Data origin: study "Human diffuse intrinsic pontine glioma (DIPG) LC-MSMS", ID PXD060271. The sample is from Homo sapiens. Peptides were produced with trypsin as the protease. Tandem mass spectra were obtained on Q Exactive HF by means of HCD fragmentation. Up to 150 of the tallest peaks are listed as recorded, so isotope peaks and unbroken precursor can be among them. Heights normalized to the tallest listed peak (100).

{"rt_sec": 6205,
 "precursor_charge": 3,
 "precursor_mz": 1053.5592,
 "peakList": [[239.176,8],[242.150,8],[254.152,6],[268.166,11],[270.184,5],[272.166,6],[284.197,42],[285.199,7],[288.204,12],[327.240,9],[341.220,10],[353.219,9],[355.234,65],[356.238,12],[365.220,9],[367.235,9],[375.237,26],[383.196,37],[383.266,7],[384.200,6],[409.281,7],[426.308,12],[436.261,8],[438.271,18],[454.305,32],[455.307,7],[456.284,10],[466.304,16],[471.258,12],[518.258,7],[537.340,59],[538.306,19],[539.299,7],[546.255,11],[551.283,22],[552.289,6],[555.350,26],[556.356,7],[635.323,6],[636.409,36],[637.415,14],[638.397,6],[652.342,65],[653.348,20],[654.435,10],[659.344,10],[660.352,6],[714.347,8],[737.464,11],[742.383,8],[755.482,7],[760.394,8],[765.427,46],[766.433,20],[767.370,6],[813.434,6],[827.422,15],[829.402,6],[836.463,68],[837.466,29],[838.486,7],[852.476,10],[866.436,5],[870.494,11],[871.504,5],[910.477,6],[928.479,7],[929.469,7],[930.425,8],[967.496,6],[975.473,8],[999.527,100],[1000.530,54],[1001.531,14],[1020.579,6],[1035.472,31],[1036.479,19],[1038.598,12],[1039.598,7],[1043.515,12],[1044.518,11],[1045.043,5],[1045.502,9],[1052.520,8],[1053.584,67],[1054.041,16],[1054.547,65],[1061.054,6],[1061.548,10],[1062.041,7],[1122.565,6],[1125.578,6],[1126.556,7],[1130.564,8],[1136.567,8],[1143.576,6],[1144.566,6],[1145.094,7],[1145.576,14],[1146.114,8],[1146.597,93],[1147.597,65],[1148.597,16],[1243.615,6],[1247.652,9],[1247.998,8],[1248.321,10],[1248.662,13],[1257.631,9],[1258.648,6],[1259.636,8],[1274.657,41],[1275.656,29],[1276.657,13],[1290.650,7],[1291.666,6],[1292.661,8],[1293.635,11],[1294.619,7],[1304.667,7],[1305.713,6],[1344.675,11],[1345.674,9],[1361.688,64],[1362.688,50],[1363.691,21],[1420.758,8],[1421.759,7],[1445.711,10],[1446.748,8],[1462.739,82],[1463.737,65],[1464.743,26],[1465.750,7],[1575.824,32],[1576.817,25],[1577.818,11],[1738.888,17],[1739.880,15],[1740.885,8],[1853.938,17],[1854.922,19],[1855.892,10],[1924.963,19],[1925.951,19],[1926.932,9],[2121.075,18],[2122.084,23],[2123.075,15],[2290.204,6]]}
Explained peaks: 268.166: int(APV), 270.184: int(VAV), 284.197: b(3), 285.199: b(3) isotope, 288.204: y(2), 327.240: a(4), 355.234: b(4), 356.238: b(4) isotope, 365.220: int(PAPV), 375.237: y(3), 383.196: int(PVAD), 383.266: int(LVAV), 384.200: int(PVAD) isotope, 426.308: a(5), 454.305: b(5), 455.307: b(5) isotope, 537.340: b(6)-H2O, 538.306: y(4), 546.255: int(PVADY), 551.283: int(PAPVAD), 552.289: int(PAPVAD) isotope, 555.350: b(6), 556.356: b(6) isotope, 635.323: y(5)-NH3, 636.409: b(7)-H2O, 637.415: b(7)-H2O isotope, 652.342: y(5), 653.348: y(5) isotope, 659.344: int(PVADYL), 660.352: int(PVADYL) isotope, 737.464: b(8)-H2O, 765.427: y(6), 766.433: y(6) isotope, 836.463: y(7), 837.466: y(7) isotope, 852.476: b(9)-H2O, 870.494: b(9), 871.504: b(9) isotope, 999.527: y(8), 1000.530: y(8) isotope, 1001.531: y(8) 2nd isotope, 1020.579: b(11)-H2O, 1038.598: b(11), 1039.598: b(11) isotope, 1061.054: y(18) 2+, 1061.548: y(18) 2+ isotope, 1062.041: y(18) 2+ 2nd isotope, 1136.567: y(20)-NH3 2+, 1145.094: y(20) 2+, 1146.597: y(9), 1147.597: y(9) isotope, 1148.597: y(9) 2nd isotope, 1257.631: y(10)-NH3, 1274.657: y(10), 1275.656: y(10) isotope, 1276.657: y(10) 2nd isotope, 1293.635: y(23)-H2O 2+, 1344.675: y(11)-NH3, 1345.674: y(11)-NH3 isotope, 1361.688: y(11), 1362.688: y(11) isotope, 1363.691: y(11) 2nd isotope, 1420.758: b(15), 1421.759: b(15) isotope, 1445.711: y(12)-NH3, 1462.739: y(12), 1463.737: y(12) isotope, 1464.743: y(12) 2nd isotope, 1465.750: y(12) 3rd isotope, 1575.824: y(13), 1576.817: y(13) isotope, 1577.818: y(13) 2nd isotope, 1738.888: y(14), 1739.880: y(14) isotope, 1740.885: y(14) 2nd isotope, 1853.938: y(15), 1924.963: y(16), 1925.951: y(16) isotope, 2121.075: y(18), 2122.084: y(18) isotope, 2123.075: y(18) 2nd isotope
Rank 1: ALVAVTVTDPAPVADYLTSQFYALNYSLR, confident, 99%
Modifications: none | Molecular formula: C146H224N34O44 | Theoretical neutral mass: 3157.6336 Da | Mass error: +7.0 ppm | Share of listed intensity explained: 72% | Bonds covered: 21 of 28 | Measured neutral mass: 3157.656 Da